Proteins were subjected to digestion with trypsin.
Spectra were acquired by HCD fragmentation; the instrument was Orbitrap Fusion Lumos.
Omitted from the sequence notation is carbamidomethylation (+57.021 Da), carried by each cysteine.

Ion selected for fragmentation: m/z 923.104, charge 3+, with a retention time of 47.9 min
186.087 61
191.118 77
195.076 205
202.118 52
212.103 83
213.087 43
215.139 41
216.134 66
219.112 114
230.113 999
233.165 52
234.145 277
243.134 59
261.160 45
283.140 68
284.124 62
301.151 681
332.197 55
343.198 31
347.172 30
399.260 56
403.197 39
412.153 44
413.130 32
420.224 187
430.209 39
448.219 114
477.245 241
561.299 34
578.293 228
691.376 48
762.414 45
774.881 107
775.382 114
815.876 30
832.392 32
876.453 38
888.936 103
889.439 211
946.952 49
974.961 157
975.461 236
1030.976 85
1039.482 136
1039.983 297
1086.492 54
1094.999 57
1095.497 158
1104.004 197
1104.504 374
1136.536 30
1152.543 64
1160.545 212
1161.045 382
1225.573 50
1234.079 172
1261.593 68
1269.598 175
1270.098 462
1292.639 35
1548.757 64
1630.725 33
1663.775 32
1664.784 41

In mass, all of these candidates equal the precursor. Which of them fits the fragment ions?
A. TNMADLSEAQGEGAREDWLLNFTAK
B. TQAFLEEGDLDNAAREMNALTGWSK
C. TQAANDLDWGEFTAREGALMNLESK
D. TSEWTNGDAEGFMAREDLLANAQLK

Answer: B
Matched b and y fragment ions: 0 for A, 24 for B, 5 for C and 1 for D.

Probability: 0.99
What each peak is:
m/z 186.087: internal-NA
m/z 191.118: internal-AF-CO
m/z 202.118: a2
m/z 212.103: b2-H2O
m/z 213.087: b2-NH3
m/z 215.139: internal-LT
m/z 216.134: y2-H2O
m/z 219.112: internal-AF
m/z 230.113: b2
m/z 233.165: internal-FL-CO
m/z 234.145: y2
m/z 243.134: internal-LE
m/z 261.160: internal-FL
m/z 283.140: b3-H2O
m/z 284.124: b3-NH3
m/z 301.151: b3
m/z 332.197: internal-AFL
m/z 343.198: internal-ALTG
m/z 347.172: internal-QAF
m/z 403.197: y3-NH3
m/z 420.224: y3
m/z 430.209: b4-H2O
m/z 448.219: b4
m/z 477.245: y4
m/z 561.299: b5
m/z 578.293: y5
m/z 691.376: y6
m/z 762.414: y7
m/z 774.881: y14^2
m/z 775.382: y14^2 13C
m/z 832.392: y15^2
m/z 876.453: y8
m/z 888.936: y16^2
m/z 889.439: y16^2 13C
m/z 974.961: y18^2
m/z 975.461: y18^2 13C
m/z 1030.976: y19-NH3^2
m/z 1039.482: y19^2
m/z 1039.983: y19^2 13C
m/z 1094.999: y20-H2O^2
m/z 1104.004: y20^2
m/z 1104.504: y20^2 13C
m/z 1136.536: y10
m/z 1160.545: y21^2
m/z 1161.045: y21^2 13C
m/z 1225.573: y22-NH3^2
m/z 1234.079: y22^2
m/z 1269.598: y23^2
m/z 1270.098: y23^2 13C
m/z 1292.639: y11
m/z 1548.757: y14
m/z 1663.775: y15
m/z 1664.784: y15 13C